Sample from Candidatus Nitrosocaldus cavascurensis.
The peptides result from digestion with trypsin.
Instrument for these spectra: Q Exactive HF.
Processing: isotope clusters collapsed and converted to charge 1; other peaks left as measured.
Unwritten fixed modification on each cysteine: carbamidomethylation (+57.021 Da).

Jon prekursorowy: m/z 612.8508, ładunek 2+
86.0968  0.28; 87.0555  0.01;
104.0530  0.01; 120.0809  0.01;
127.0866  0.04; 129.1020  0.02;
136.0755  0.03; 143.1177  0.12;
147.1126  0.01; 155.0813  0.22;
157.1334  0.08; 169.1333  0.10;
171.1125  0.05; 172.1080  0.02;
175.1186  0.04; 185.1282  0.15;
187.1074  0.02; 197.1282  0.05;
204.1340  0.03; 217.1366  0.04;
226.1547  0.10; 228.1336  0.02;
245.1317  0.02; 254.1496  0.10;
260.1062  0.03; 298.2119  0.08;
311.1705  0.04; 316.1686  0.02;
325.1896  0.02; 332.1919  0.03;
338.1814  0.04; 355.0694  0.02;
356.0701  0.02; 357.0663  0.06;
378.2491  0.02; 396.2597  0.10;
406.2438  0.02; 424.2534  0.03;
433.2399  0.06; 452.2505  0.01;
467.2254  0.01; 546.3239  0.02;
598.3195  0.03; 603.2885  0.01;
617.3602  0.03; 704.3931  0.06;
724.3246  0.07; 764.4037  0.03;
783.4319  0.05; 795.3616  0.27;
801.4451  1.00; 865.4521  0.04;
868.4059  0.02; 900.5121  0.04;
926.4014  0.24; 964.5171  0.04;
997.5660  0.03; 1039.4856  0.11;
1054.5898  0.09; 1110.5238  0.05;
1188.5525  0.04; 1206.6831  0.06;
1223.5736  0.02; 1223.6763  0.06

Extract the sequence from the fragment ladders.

The precursor's neutral mass is 1223.687 Da, given m/z 612.8508 and charge 2+.

Series: y; read from: C-terminus; start: water plus a proton (19.018):
y1 147.1126: +128.0948 = K
y2 204.1340: +57.0214 = G
y3 332.1919: +128.0579 = Q
y4 433.2399: +101.0480 = T
y5 546.3239: +113.0840 = L/I
y6 617.3602: +71.0363 = A
y7 704.3931: +87.0329 = S
y8 801.4451: +97.0520 = P
y9 900.5121: +99.0670 = V
y10 997.5660: +97.0539 = P
y11 1054.5898: +57.0238 = G
Beyond the last y ion, up to the whole peptide (MH+): 170.10 = a gap, perhaps A + V, or G + L/I

From the N-terminus, the b series, with one proton (1.007) as its origin:
b2 171.1125: +170.1052 = a gap, perhaps A + V, or G + L/I
b3 228.1336: +57.0211 = G
b4 325.1896: +97.0560 = P
b5 424.2534: +99.0638 = V

From these steps alone: (170.1052 Da)GPVPSALTQGK. Leu and Ile weigh the same, so both are written L.

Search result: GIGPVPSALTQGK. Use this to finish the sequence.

Gap 170.1052 -> GI (170.106)
Whole peptide: calculated 1223.687 Da, measured 1223.687.

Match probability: 0.99
Ions assigned:
ion	m/z
y8+	801.4451
imm L/I	86.0968
internal GP	155.0813
internal AL	185.1282
a2+	143.1177
internal PV-CO	169.1333
a5+	396.2597
internal GPV	254.1496
y11+	1054.5898
internal AL-CO	157.1334
y4+	433.2399
y7+	704.3931
internal PV	197.1282
b2+	171.1125
y8-H2O+	783.4319
internal GP-CO	127.0866
y9+	900.5121
y6+	617.3602
y2+	204.1340
y3+	332.1919
b5+	424.2534
y10+	997.5660
internal PSALTQ	598.3195
b4+	325.1896
b3+	228.1336
y1-H2O+	129.1020
b5-H2O+	406.2438
y5+	546.3239
y2-NH3+	187.1074
y1+	147.1126
internal PVPSA	452.2505